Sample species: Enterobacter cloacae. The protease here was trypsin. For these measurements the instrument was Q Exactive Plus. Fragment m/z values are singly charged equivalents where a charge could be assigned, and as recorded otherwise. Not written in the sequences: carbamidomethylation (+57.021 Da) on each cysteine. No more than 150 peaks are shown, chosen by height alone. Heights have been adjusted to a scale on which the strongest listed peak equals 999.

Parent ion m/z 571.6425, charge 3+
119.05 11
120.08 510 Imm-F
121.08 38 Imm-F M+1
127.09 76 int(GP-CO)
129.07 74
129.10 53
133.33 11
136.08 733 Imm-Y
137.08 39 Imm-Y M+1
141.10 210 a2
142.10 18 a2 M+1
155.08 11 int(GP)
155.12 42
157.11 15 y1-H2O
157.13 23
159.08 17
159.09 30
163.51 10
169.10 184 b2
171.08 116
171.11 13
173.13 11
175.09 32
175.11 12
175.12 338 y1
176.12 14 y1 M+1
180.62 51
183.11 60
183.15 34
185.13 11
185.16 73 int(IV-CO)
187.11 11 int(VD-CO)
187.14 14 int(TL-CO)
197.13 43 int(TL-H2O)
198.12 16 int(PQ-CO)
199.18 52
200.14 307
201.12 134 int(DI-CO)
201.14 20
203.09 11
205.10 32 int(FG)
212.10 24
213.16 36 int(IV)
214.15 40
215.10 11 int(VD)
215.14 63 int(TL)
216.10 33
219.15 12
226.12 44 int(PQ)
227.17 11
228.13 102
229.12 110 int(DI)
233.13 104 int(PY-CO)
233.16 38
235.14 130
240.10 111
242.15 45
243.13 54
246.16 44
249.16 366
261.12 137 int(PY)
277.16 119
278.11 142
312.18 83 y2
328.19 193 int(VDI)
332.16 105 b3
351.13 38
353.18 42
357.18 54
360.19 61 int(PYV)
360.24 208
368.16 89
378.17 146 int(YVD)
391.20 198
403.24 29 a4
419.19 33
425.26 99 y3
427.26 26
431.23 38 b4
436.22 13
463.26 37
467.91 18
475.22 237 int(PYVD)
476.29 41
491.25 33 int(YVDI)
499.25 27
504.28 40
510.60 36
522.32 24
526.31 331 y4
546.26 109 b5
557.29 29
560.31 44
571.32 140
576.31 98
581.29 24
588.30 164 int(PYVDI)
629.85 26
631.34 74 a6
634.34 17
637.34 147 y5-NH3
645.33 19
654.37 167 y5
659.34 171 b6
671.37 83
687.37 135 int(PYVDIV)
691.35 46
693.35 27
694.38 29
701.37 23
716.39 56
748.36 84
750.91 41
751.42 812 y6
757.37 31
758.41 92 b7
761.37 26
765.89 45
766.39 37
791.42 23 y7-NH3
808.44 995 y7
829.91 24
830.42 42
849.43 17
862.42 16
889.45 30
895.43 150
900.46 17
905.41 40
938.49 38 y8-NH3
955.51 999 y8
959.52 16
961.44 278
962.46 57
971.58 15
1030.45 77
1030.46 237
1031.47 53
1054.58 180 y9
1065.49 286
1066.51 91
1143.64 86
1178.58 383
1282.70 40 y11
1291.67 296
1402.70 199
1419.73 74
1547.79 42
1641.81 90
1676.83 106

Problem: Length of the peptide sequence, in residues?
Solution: The peptide is 15 residues long.

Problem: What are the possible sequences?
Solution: {"APYVDIVFGPQTLHR": "very strong"}

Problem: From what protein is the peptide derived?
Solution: tRNA-2-methylthio-N(6)-dimethylallyladenosine synthase (miaB, A0A2J0NT78), residues 96 to 110.

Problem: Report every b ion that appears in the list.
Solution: b2, b3, b4, b5, b6 and b7.

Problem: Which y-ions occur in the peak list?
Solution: y1, y2, y3, y4, y5, y6, y7, y8, y9 and y11.